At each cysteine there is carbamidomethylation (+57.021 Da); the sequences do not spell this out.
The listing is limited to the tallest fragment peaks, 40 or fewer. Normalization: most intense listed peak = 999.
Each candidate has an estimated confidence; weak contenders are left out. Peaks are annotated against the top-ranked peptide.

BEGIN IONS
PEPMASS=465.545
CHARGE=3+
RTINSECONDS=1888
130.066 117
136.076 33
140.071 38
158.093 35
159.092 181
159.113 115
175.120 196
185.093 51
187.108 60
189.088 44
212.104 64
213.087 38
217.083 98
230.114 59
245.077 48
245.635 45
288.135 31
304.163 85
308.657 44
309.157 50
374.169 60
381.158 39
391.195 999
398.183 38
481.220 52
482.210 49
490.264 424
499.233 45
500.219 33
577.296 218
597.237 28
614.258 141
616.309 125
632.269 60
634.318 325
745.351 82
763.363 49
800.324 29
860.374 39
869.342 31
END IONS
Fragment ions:
158.093: y1-NH3
159.092: Imm-W
159.113: internal-SV-CO
175.120: y1
187.108: internal-SV
189.088: internal-TD-CO
212.104: b2-H2O
213.087: b2-NH3
217.083: internal-TD
230.114: b2
245.077: internal-DE
245.635: y4 2+
288.135: internal-TW
304.163: y2
308.657: y6-H2O 2+
374.169: y3-NH3
391.195: y3
398.183: b3-H2O
481.220: y9-H2O 2+
490.264: y4
499.233: b4-H2O
500.219: b4-NH3
577.296: y5
614.258: b5-H2O
616.309: y6-H2O
632.269: b5
634.318: y6
745.351: y7-H2O
763.363: y7
800.324: b7-H2O
860.374: y8-H2O
Peptide call: QTWTDEGSVSER [secure]
Modified residues: none; Elemental formula: C57H87N17O24; Theoretical neutral mass: 1393.6110 Da; Bonds covered: 8 of 11; Protein match: Endoplasmic reticulum aminopeptidase 1 (ERAP1, Q9NZ08); Residues whose order the peaks leave open: Q1-T2, W3-D5

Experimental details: The sample originates from Homo sapiens. The digestion used trypsin. Dissociation method: HCD.